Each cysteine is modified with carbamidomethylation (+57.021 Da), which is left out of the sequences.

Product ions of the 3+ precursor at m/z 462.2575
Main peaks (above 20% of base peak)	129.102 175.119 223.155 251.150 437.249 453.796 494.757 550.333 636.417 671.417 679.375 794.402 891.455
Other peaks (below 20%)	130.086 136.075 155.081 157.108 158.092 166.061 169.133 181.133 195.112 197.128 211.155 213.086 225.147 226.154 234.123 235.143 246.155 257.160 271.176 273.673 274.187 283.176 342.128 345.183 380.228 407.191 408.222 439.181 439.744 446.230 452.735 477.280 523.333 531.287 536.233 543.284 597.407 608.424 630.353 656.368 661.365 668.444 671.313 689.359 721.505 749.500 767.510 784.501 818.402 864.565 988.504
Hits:
1) (carb)-KKPPPDEIYVR | firm, 99%
Modifications: carbamylation on the N-terminus | Monoisotopic mass: 1383.7510 Da | Backbone bonds with an ion: 9 of 10 | Protein's organism: Homo sapiens | Observed mass: 1383.751 Da | Stretches of unproven order: K1-K2
Ion assignments: 437.249 -> y3, 175.119 -> y1, 550.333 -> y4, 891.455 -> y7, 679.375 -> y5, 494.757 -> y8++, 794.402 -> y6, 274.187 -> y2, 380.228 -> b3-NH3, 136.075 -> imm(Y), 283.176 -> b2-NH3, 818.402 -> b7-NH3, 407.191 -> int(PPPD), 477.280 -> b4-NH3, 988.504 -> y8, 661.365 -> y5-H2O, 446.230 -> y7++, 543.284 -> y9++, 345.183 -> b6-NH3++, 157.108 -> y1-H2O, 158.092 -> y1-NH3, 213.086 -> int(PD), 257.160 -> y2-NH3, 439.181 -> int(PPDE), 195.112 -> int(PP), 226.154 -> int(KP), 342.128 -> int(PDE), 536.233 -> int(PPPDE), 689.359 -> b6-NH3

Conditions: The sample derives from Homo sapiens. Recorded for this sample: clinical group: histologically normal; time: fetal; material: testis; extract: basic reversed-phase peptide fractionation; method: basic reversed-phase fractionation, LTQ Orbitrap Elite; fraction: 10. The protease used was trypsin. Fragmentation was carried out by HCD.